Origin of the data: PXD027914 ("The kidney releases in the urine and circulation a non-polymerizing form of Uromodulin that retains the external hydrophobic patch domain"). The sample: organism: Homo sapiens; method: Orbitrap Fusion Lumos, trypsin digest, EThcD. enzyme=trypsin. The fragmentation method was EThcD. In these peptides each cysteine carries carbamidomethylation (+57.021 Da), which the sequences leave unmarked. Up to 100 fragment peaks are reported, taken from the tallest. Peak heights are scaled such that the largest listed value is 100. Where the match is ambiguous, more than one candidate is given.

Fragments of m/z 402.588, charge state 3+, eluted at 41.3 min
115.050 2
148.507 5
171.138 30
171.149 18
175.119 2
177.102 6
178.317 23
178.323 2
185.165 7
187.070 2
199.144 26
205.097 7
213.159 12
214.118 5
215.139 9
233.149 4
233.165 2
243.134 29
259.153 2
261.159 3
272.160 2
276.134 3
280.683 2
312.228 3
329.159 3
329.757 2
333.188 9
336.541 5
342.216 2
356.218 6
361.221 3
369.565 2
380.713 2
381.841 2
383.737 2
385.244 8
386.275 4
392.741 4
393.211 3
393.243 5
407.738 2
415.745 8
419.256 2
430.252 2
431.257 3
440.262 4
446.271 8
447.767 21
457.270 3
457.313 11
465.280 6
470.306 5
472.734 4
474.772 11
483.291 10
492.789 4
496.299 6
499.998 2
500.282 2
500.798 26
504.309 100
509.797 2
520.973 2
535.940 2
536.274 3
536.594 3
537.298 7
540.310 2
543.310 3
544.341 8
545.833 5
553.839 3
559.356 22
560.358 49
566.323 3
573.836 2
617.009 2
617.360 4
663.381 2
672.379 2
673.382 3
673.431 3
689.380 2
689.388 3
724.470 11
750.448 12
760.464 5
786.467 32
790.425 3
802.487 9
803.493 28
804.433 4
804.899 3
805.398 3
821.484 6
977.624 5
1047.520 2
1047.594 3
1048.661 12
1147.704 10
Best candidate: VVLGAIPGRPAR
Match probability: 0.99
Mods: none
Share of listed intensity explained: 34%
Bond coverage: 9 of 11
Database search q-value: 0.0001
Identified fragments: 504.309 y10²⁺, 199.144 b2, 447.767 y9²⁺, 171.149 a2, 750.448 z7, 1048.661 c11, 724.470 c8, 457.313 c5, 483.291 z4, 496.299 z10²⁺, 821.484 z8, 336.541 y10³⁺, 977.624 c10, 545.833 z11²⁺, 386.275 c4, 312.228 b3, 553.839 y11²⁺, 419.256 y8²⁺, 369.565 y11³⁺, 540.310 z5, 175.119 y1, 383.737 y7²⁺